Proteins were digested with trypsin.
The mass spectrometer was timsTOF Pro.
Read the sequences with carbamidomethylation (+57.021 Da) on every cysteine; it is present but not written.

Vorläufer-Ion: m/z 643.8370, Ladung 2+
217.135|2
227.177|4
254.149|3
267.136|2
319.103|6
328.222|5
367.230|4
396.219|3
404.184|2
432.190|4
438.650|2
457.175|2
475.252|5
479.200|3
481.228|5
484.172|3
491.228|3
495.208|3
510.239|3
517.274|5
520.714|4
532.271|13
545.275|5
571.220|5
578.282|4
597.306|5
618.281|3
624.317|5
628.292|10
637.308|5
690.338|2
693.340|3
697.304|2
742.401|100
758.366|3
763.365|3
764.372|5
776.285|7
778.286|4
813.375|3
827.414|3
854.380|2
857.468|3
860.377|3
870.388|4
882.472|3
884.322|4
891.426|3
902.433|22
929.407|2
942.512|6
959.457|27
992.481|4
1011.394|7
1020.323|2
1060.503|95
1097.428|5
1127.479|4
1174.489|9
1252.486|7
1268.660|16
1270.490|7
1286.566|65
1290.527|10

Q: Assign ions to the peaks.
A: 475.252 -> y5; 532.271 -> y6 +G; 742.401 -> y8 +PI; 902.433 -> y9 +C; 959.457 -> y10 +G; 1060.503 -> y11 +T; 227.177 -> b2 +LI; 328.222 -> b3 +T; 545.275 -> b5 +GC; 367.230 -> b4-H2O; 624.317 -> b6-H2O; 432.190 -> ITGC internal

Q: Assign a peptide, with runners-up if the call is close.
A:
1. LITGCPIGGAAEK: firm

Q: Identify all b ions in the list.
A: b2, b3 and b5.

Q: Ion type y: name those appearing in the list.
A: y5, y6, y8, y9, y10 and y11.

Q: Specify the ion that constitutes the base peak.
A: The peak at m/z 742.401 comes from y8, that is, the last 8 residues (PIGGAAEK), charge 1+.

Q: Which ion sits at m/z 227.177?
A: The signal at m/z 227.177 is annotated b2: the first 2 residues (LI), charge 1+.